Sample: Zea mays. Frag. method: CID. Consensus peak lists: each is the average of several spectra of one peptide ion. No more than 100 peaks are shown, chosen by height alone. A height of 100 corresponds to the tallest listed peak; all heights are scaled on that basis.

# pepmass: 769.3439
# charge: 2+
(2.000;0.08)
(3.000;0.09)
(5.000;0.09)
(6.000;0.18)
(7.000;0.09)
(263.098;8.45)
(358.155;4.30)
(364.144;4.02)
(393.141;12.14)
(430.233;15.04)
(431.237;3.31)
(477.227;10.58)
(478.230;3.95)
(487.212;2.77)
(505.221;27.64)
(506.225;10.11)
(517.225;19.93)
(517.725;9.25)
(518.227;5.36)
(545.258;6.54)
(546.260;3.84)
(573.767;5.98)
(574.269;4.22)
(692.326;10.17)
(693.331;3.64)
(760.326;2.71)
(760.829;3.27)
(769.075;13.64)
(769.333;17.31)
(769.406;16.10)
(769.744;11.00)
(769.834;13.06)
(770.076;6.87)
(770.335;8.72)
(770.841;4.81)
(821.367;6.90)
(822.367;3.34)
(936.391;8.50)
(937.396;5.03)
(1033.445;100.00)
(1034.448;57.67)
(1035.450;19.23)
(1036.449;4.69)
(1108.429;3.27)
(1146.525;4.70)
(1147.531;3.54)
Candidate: FDELPDEFDPTGR
Confidence: confident
Formula: C68H96N16O25
Calculated monoisotopic mass: 1536.6733 Da
Bonds covered: 8 of 12
Order taken from the database: F1-D2, P10-R13
Interpreted peaks:
- y_4+, 430.233
- y_5+, 545.258
- y_6+, 692.326
- y_7+, 821.367
- y_8+, 936.391
- y_9+, 1033.445
- y_9++, 517.225
- y_10+, 1146.525
- y_10++, 573.767
- b_2+, 263.098
- b_4+, 505.221
- b_9+, 1108.429
- b_4-H2O+, 487.212
- a_3+, 364.144
- a_4+, 477.227
- precursor-H2O++, 760.326
- precursor++, 769.333
- int DEL, 358.155
- y_4+ iso1, 431.237
- a_4+ iso1, 478.230
- b_4+ iso1, 506.225
- y_9++ iso1, 517.725
- y_9++ iso2, 518.227
- y_5+ iso1, 546.260
- y_10++ iso1, 574.269
- y_6+ iso1, 693.331
- precursor-H2O++ iso1, 760.829
- precursor++ iso1, 769.834
- precursor++ iso2, 770.335
- precursor++ iso3, 770.841
- y_7+ iso1, 822.367
- y_8+ iso1, 937.396
- y_9+ iso1, 1034.448
- y_9+ iso2, 1035.450
- y_9+ iso3, 1036.449
- y_10+ iso1, 1147.531